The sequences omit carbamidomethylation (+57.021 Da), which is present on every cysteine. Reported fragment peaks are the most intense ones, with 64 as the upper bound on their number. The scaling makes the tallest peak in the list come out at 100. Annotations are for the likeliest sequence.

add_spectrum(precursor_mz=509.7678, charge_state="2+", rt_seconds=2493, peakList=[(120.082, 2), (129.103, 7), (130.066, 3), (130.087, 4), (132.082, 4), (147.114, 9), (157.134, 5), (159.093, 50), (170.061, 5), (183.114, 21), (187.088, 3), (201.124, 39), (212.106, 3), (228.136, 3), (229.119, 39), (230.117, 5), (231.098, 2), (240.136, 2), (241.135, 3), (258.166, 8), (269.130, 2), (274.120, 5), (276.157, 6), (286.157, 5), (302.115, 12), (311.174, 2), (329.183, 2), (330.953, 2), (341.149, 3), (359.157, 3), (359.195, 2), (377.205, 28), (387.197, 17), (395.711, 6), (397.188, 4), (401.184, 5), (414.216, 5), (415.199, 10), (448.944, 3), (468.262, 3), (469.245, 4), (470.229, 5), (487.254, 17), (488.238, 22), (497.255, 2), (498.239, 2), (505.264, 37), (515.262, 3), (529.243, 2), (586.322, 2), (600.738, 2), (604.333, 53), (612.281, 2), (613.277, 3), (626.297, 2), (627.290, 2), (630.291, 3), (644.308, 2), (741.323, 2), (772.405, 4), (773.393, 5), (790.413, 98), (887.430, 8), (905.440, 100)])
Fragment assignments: y1-H2O 129.103, y1-NH3 130.087, y1 147.114, immonium W 159.093, a2 201.124, int. VQ 228.136, b2 229.119, int. TE 231.098, int. DW-CO 274.120, y2 276.157, int. WV 286.157, int. DW 302.115, int. VQT-H2O 311.174, int. VQT 329.183, int. QTE-H2O 341.149, int. QTE 359.157, y3-H2O 359.195, y3 377.205, y6++ 395.711, b3-H2O 397.188, int. DWV 401.184, int. WVQ 414.216, b3 415.199, y4-H2O 487.254, y4-NH3 488.238, y4 505.264, int. WVQT 515.262, int. DWVQ 529.243, y5-H2O 586.322, y5 604.333, y6-H2O 772.405, y6-NH3 773.393, y6 790.413, y7-H2O 887.430, y7 905.440
Hits:
#1 IDWVQTEK - 0.99
Elemental formula: C46H71N11O15; Monoisotopic mass: 1017.5131 Da; Intensity explained: 84%; Order not shown by the fragments: none

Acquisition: The biological source of the sample is Homo sapiens. The fragmentation method was HCD.